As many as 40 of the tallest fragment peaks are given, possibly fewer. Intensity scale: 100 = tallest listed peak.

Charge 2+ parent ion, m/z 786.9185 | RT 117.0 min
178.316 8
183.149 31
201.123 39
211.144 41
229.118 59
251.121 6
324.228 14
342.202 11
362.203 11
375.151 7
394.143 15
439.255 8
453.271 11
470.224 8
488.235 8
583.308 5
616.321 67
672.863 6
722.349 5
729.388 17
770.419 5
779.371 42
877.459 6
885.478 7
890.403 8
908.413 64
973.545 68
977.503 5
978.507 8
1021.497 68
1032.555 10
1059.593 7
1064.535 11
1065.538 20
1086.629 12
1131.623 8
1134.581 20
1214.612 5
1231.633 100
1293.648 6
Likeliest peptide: DLLPLIEGC[Carbamidomethyl]TVNTK
Match confidence: confident
Modified residues: carbamidomethylation on C9
Calculated monoisotopic mass: 1571.8229 Da
Precursor neutral mass: 1571.822 Da
Peak labels: 362.203 y3, 722.349 y6, 779.371 y7, 908.413 y8, 1021.497 y9, 1134.581 y10, 1231.633 y11, 616.321 y11^2, 672.863 y12^2, 229.118 b2, 342.202 b3, 439.255 b4, 890.403 y8-H2O, 1214.612 y11-NH3, 201.123 a2, 183.149 internal LP-CO, 211.144 internal LP, 324.228 internal LLP, 453.271 internal PLIE
Likely co-fragmented peptide: MFDISTFPTADAVR (2+), giving 394.143 b3, 729.388 y7, 977.503 y9, 1064.535 y10

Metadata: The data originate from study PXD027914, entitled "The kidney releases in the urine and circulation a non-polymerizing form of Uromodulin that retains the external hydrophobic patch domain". Experimental condition: organism: Homo sapiens; method: Orbitrap Fusion Lumos, trypsin digest, EThcD. The proteins had been digested by trypsin. MS/MS fragmentation: HCD.